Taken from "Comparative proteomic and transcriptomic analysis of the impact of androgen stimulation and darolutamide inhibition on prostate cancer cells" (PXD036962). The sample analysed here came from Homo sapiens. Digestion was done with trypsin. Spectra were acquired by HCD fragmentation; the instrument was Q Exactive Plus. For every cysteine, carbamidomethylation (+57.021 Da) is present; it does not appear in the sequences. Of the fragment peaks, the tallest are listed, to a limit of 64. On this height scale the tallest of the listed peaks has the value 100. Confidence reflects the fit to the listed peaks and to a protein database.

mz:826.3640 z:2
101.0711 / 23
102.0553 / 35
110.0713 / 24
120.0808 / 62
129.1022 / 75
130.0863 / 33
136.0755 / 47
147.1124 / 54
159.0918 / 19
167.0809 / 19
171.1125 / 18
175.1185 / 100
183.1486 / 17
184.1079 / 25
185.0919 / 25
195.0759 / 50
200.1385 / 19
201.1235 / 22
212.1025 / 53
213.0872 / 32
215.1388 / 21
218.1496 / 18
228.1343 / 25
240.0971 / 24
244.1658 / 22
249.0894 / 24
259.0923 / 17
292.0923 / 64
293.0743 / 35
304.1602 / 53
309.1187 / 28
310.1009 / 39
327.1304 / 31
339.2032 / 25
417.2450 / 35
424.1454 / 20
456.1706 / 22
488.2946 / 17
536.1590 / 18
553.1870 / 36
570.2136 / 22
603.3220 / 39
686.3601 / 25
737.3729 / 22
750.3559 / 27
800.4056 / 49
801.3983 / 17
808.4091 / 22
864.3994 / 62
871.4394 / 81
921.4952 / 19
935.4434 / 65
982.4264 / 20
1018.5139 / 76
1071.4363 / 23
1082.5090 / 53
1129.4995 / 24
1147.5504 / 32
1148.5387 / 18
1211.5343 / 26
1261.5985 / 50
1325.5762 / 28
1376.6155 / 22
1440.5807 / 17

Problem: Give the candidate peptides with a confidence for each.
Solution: NPDNEFANM(ox)WIER
Probability correct: 99%

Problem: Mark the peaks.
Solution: y1 at 175.1185 | y7-64 at 871.4394 | y8-64 at 1018.5139 | y7 at 935.4434 | imm(F) at 120.0808 | y6 at 864.3994 | b2 at 212.1025 | y2 at 304.1602 | y8 at 1082.5090 | b2-17 at 195.0759 | y10-64 at 1261.5985 | y6-64 at 800.4056 | y4 at 603.3220 | b3-17 at 310.1009 | b5-17 at 553.1870 | y3 at 417.2450 | imm(E) at 102.0553 | y9-64 at 1147.5504 | PD internal at 213.0872 | b3 at 327.1304 | b3-18 at 309.1187 | y10 at 1325.5762 | y5 at 750.3559 | y9 at 1211.5343 | y5-64 at 686.3601 | PD-28 internal at 185.0919 | a2 at 184.1079 | PDNE internal at 456.1706 | y11-64 at 1376.6155 | b5 at 570.2136 | b4-17 at 424.1454 | imm(W) at 159.0918

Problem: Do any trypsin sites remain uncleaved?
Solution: None present.

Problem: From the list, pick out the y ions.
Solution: y1, y2, y3, y4, y5, y6, y7, y8, y9 and y10.

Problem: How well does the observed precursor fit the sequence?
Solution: Calculated m/z: 826.3621; error: +2.3 ppm.